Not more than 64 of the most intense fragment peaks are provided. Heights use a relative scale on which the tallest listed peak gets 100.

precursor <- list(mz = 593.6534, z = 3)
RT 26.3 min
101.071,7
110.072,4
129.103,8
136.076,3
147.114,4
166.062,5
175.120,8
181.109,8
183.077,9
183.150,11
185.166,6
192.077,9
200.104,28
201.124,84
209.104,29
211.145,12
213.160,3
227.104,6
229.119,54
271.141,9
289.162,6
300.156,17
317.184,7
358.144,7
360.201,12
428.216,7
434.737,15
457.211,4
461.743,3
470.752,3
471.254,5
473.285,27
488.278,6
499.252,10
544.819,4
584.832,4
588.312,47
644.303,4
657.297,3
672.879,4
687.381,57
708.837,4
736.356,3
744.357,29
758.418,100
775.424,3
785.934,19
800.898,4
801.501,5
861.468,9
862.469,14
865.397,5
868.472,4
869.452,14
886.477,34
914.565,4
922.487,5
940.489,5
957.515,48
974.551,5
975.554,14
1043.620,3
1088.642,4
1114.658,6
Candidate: AHPEMVAELAQKVVEK
Reliability: good
Other candidates: none found
Modifications: none | Chemical formula: C78H131N21O24S | Mass error: -0.7 ppm | Explained intensity: 12% | Cleavages seen: 7 of 15 | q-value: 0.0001
Annotated peaks:
mz,ion
101.071,Q immonium
110.072,H immonium
129.103,y_1-H2O
147.114,y_1
181.109,a_2
209.104,b_2
672.879,y_12²⁺
736.356,b_7
785.934,y_14²⁺
801.501,y_7
865.397,b_8
914.565,y_8
1043.620,y_9
1114.658,y_10
Likely interfering peptide: DIAQAVDLANR (2+, m/z 593.32): y_1 175.120, b_2 229.119, y_2 289.162, b_3 300.156, y_3 360.201, b_4 428.216, y_4 473.285, b_5 499.252, y_5 588.312, y_6 687.381, y_7 758.418, y_8 886.477, y_9 957.515

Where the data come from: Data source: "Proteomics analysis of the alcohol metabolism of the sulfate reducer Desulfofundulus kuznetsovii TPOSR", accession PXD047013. The sample analysed here came from Desulfofundulus sp. TPOSR. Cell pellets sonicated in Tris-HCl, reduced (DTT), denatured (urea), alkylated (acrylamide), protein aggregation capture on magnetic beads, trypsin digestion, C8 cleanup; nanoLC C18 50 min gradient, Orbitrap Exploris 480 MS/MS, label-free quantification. The sample: strain: TPOSR (DSM 110707); genome: GCF_011393055.1; material: cells; treatment: lactate (20 mM) as electron donor; time: mid-exponential phase. The peptides come from proteins digested with trypsin. Fragmentation by HCD; spectra measured on Orbitrap Exploris 480.